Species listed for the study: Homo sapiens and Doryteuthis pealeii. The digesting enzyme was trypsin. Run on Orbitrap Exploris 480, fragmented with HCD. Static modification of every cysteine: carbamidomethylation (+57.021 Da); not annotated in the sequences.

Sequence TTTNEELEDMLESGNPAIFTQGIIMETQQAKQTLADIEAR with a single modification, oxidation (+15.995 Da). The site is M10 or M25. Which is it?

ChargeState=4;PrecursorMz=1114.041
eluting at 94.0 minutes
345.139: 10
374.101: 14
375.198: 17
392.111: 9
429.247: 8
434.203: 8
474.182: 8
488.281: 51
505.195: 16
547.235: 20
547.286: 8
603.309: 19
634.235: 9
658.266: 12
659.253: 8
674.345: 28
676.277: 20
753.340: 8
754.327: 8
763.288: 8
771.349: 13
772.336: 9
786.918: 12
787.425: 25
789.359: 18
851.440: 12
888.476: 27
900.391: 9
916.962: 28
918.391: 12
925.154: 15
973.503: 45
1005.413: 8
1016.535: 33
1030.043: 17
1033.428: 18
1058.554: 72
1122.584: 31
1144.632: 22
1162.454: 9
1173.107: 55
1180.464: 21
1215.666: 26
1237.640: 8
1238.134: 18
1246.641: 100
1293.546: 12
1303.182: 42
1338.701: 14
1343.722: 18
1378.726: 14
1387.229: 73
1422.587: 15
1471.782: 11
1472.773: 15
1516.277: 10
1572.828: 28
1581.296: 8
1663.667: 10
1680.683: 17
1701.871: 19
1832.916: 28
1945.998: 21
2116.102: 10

Checked against y(19)^2+ at 1058.554, y(22)^2+ at 1246.641 and y(25)^2+ at 1387.229: M10 fits, no fit for M25. The modified site is M10, giving TTTNEELEDM[Oxidation]LESGNPAIFTQGIIMETQQAKQTLADIEAR.

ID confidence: secure
Ion assignments: TNE internal (345.14), EDM[Oxidation]-H2O internal (374.10), y(3) (375.20), EDM[Oxidation] internal (392.11), PAIF internal (429.25), FTQG internal (434.20), TNEE internal (474.18), y(4) (488.28), LEDM[Oxidation] internal (505.20), b(5) (547.24), y(5) (603.31), b(6)-H2O (658.27), b(6)-NH3 (659.25), y(6) (674.35), b(6) (676.28), b(7)-H2O (771.35), b(7)-NH3 (772.34), y(14)^2+ (786.92), y(7) (787.43), b(7) (789.36), y(15)^2+ (851.44), y(8) (888.48), b(8)-H2O (900.39), y(16)^2+ (916.96), y(25)^3+ (925.15), y(17)^2+ (973.50), y(9) (1016.54), y(18)^2+ (1030.04), b(9) (1033.43), y(19)^2+ (1058.55), y(20)^2+ (1122.58), y(10) (1144.63), b(10)-H2O (1162.45), y(21)^2+ (1173.11), b(10) (1180.46), y(11) (1215.67), y(22)-H2O^2+ (1237.64), y(22)-NH3^2+ (1238.13), y(22)^2+ (1246.64), b(11) (1293.55), y(23)^2+ (1303.18), y(24)^2+ (1338.70), y(12) (1343.72), y(25)-NH3^2+ (1378.73), y(25)^2+ (1387.23), b(12) (1422.59), y(13) (1471.78), y(13) isotope (1472.77), y(28)^2+ (1516.28), y(14) (1572.83), b(15)-NH3 (1663.67), b(15) (1680.68), y(15) (1701.87), y(16) (1832.92), y(17) (1946.00), y(19) (2116.10)